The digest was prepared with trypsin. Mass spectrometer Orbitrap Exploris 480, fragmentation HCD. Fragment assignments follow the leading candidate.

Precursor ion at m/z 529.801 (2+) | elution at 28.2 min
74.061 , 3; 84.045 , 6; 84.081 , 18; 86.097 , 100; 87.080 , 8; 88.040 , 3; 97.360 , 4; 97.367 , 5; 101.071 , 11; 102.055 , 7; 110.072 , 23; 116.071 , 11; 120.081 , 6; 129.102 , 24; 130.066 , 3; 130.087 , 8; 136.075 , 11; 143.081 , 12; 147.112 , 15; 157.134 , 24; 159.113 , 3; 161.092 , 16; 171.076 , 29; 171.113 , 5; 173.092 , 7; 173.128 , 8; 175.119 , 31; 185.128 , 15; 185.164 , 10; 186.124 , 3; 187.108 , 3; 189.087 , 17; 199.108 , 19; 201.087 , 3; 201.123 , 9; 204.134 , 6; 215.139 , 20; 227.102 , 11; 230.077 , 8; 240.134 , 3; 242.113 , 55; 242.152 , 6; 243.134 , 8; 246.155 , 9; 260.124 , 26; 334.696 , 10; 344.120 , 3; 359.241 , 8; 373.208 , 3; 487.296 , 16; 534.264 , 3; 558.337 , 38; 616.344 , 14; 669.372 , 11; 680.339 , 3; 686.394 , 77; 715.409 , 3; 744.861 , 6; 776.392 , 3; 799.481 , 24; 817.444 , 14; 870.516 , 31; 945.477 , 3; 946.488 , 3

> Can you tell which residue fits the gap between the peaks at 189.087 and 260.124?
The distance between the peaks is 71.037, which fits the residue mass of alanine (A), 71.037.

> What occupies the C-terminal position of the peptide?
R = arginine.

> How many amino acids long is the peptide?
Peptide length = 10 residues.

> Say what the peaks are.
Imm-T = 74.06; Imm-Q-NH3 = 84.05; Imm-L/I = 86.10; Imm-Q = 101.07; internal AI-CO = 157.13; a2 = 161.09; b2-H2O = 171.08; internal TA = 173.09; y1 = 175.12; internal AI = 185.13; b2 = 189.09; b3-H2O = 242.11; internal IQ = 242.15; y2 = 246.16; b3 = 260.12; y3 = 359.24; b4 = 373.21; y4 = 487.30; y5 = 558.34; y6-NH3 = 669.37; y6 = 686.39; y7 = 799.48; y8 = 870.52

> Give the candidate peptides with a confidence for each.
STAIQAQLAR
Probability: 99%
Runners-up: -

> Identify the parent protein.
UvrABC system protein C (uvrC, A1B4F9), residues 214 to 223.

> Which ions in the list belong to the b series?
b2, b3 and b4.

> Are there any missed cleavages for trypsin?
No missed cleavages.

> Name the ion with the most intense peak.
m/z 86.097 is due to Imm-L/I, that is, the immonium ion of leucine or isoleucine.